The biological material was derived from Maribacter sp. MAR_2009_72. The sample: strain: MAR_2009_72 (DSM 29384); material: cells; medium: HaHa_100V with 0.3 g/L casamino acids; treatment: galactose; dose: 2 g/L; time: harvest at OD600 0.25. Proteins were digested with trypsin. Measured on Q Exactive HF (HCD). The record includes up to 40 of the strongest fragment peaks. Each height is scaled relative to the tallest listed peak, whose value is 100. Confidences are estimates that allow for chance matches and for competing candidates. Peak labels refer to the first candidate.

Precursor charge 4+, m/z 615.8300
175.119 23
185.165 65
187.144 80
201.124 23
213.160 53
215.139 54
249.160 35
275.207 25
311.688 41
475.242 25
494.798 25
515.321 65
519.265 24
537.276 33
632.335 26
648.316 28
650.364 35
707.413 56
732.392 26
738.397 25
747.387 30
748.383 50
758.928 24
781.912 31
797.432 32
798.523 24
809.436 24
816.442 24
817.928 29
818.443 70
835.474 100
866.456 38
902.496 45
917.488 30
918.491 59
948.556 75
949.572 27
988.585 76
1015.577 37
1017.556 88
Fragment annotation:
275.207,y2
519.265,b5-H2O
537.276,b5
650.364,b6
707.413,y6
738.397,y13++
781.912,y14++
797.432,b7
818.443,y7-NH3
835.474,y7
948.556,y8
ID: LGQHTIFTSNADNLIQSMTLKK, 90%
Mods: none | Calculated monoisotopic mass: 2459.2842 Da | Intensity explained: 30% | Cleavages seen: 9 of 21 | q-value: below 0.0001 | Measured neutral mass: 2459.291 Da | Residues the ladder does not order: L1-T5, N10-L14, S17-L20